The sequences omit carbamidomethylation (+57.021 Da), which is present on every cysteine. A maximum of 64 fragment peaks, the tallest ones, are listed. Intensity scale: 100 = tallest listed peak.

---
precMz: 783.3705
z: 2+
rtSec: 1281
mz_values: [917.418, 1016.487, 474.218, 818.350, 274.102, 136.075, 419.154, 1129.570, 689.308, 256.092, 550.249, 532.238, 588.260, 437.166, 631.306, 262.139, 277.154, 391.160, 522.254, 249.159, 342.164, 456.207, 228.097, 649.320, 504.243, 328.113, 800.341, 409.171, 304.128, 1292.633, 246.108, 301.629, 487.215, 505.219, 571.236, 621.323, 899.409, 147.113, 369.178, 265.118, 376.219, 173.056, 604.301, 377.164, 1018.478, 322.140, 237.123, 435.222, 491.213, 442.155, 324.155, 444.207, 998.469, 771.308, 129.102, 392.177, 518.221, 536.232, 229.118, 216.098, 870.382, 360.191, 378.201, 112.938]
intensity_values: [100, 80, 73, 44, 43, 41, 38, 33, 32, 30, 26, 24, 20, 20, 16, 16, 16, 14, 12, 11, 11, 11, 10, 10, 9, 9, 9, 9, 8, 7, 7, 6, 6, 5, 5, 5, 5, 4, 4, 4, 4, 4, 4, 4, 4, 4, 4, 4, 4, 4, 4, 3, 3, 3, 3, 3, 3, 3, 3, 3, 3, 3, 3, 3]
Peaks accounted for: 147.113 y1 +K | 262.139 y2 +D | 377.164 y3 +D | 474.218 y4 +P | 588.260 y5 +N | 689.308 y6 +T | 818.350 y7 +E | 917.418 y8 +V | 1016.487 y9 +V | 1129.570 y10 +L | 1292.633 y11 +Y | 173.056 b2 +DG | 274.102 b3 +T | 437.166 b4 +Y | 550.249 b5 +L | 649.320 b6 +V | 129.102 y1-H2O | 456.207 y4-H2O | 571.236 y5-NH3 | 800.341 y7-H2O | 899.409 y8-H2O | 998.469 y9-H2O | 256.092 b3-H2O | 419.154 b4-H2O | 532.238 b5-H2O | 631.306 b6-H2O | 246.108 a3 | 409.171 a4 | 522.254 a5 | 621.323 a6 | 216.098 internal TN | 229.118 internal VE | 237.123 internal TY-CO | 249.159 internal YL-CO | 265.118 internal TY | 277.154 internal YL | 304.128 internal GTY-H2O | 322.140 internal GTY | 328.113 internal PDD | 360.191 internal TYL-H2O | 376.219 internal YLV | 378.201 internal TYL | 435.222 internal GTYL | 442.155 internal NPDD | 444.207 internal VETN | 136.075 Y immonium
Candidate: DGTYLVVETNPDDK
Match confidence: 99%
Modifications: none; Explained intensity: 89%; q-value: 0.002; Species: Mus musculus; Observed mass: 1564.726 Da; Residues the ladder does not order: D1-G2

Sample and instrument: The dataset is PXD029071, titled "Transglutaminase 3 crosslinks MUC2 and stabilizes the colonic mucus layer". The sample analysed here came from Mus musculus. The proteins had been digested by trypsin. Mass spectrometer: Q Exactive HF. Fragmentation method: HCD.